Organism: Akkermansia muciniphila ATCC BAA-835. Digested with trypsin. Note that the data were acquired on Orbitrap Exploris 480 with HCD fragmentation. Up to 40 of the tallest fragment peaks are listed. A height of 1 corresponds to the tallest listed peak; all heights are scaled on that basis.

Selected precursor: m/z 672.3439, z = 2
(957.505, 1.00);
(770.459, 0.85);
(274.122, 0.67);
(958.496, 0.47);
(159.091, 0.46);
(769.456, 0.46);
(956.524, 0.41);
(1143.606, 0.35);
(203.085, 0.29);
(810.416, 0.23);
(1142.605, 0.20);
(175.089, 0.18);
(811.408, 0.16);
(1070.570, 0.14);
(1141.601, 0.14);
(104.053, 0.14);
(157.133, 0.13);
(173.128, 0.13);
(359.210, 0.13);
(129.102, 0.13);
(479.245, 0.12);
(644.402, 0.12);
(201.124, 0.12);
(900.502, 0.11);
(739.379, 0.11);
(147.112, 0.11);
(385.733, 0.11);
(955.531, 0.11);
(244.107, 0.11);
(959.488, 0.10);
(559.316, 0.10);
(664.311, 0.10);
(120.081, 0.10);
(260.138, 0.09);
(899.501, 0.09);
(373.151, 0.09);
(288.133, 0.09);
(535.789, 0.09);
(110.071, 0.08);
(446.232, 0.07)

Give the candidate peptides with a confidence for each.
MAAIFAMKDAFK (secure, 99%)

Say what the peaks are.
imm. M 104.053 | imm. F 120.081 | y1-H2O 129.102 | y1 147.112 | a2 175.089 | b2 203.085 | b3 274.122 | y8^2 479.245 | y9^2 535.789 | y6 739.379 | y7 810.416 | y9 1070.570 | y10 1141.601 | y10 M+1 1142.605

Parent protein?
Elongation factor G (fusA, B2UMU2), residues 606 to 617.

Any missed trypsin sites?
1, on the C-terminal side of K8.